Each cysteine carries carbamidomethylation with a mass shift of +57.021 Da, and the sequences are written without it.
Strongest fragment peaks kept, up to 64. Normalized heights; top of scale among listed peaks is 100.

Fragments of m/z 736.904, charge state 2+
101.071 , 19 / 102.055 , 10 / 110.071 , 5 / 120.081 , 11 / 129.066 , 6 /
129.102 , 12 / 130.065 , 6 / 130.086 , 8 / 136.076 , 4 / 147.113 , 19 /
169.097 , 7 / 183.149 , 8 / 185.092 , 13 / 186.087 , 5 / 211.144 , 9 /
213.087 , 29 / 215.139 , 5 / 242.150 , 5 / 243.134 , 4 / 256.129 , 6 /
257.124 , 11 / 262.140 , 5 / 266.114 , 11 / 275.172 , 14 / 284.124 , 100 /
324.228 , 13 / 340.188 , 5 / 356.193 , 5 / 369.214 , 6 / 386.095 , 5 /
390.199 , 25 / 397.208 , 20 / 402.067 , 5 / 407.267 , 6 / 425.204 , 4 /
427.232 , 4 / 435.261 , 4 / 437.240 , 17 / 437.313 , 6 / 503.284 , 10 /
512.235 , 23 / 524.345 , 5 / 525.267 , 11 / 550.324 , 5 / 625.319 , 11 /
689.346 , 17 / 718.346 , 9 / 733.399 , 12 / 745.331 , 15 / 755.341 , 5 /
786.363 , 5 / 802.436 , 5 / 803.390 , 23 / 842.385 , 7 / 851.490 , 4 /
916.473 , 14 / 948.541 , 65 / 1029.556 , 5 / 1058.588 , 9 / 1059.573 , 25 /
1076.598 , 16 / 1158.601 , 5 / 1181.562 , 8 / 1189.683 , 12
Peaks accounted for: {"147.113": "y1 +K", "262.140": "y2 +D", "425.204": "y3 +Y", "512.235": "y4 +S", "625.319": "y5 +I", "851.490": "y7 +LL", "948.541": "y8 +P", "1076.598": "y9 +Q", "1189.683": "y10 +L", "213.087": "b2 +DP", "284.124": "b3 +A", "397.208": "b4 +L", "525.267": "b5 +Q", "129.102": "y1-H2O", "130.086": "y1-NH3", "1058.588": "y9-H2O", "1059.573": "y9-NH3", "266.114": "b3-H2O", "185.092": "a2", "256.129": "a3", "369.214": "a4", "169.097": "internal PA", "183.149": "internal PL-CO", "211.144": "internal PL", "242.150": "internal LQ", "324.228": "internal PLL", "437.313": "internal PLLI", "524.345": "internal PLLIS", "101.071": "imm(Q)", "136.076": "imm(Y)"}
Putative IDs: {"DPALQPLLISYDK": 0.99}
PTMs: none
Molecular formula: C68H109N15O21
Monoisotopic mass: 1471.7922 Da
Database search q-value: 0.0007
Order not fixed by the main ion series: D1-P2

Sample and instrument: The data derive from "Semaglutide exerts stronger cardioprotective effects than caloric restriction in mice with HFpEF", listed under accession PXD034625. Species of origin: Mus musculus. Experimental condition: material: blood plasma. Protease used: trypsin. Spectra were acquired by HCD fragmentation.